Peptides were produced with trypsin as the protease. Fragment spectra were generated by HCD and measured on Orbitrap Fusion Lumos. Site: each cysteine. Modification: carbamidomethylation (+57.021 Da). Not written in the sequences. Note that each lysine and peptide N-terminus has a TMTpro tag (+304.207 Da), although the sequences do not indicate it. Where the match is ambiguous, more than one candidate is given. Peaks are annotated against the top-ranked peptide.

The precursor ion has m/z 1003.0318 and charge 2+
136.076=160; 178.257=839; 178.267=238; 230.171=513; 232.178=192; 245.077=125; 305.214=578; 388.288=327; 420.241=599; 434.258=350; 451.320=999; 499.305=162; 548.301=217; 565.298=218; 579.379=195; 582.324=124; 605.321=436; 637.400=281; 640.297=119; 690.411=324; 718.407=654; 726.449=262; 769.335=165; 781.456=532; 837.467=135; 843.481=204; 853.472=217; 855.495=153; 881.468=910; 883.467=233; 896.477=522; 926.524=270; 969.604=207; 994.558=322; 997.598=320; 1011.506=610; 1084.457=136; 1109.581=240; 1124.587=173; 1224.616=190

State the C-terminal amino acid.
K, that is, lysine.

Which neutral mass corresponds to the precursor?
The value is 2004.049 Da, the product of (m/z − 1.00728) and 2.

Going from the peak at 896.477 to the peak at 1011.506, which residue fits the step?
They sit 115.029 apart, and that matches asparagine (N) with deamidation (residue mass 115.027).

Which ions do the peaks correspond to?
451.320: y1 +K
637.400: y2 +W
781.456: y4 +GS
896.477: y5 +D
1011.506: y6 +N(deam)
1124.587: y7 +I
420.241: b1 +D
548.301: b2 +Q
605.321: b3 +G
718.407: b4 +L
881.468: b5 +Y
994.558: b6 +I
1109.581: b7 +N(deam)
1224.616: b8 +D
690.411: a4
853.472: a5
136.076: Y immonium
305.214: cleaved tag

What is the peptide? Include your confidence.
DQGLYIN(deam)DGSWK [99%]

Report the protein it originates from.
Nicotinamide/nicotinic acid mononucleotide adenylyltransferase 3 (Nmnat3, Q99JR6), residues 228 to 239.

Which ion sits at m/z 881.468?
m/z 881.468 is labelled b5, which refers to the first 5 residues (DQGLY), charge 1+.

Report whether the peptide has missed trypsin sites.
No site was missed.

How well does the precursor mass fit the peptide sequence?
The calculated m/z equals 1003.0298; accordingly, the error equals +2.0 ppm.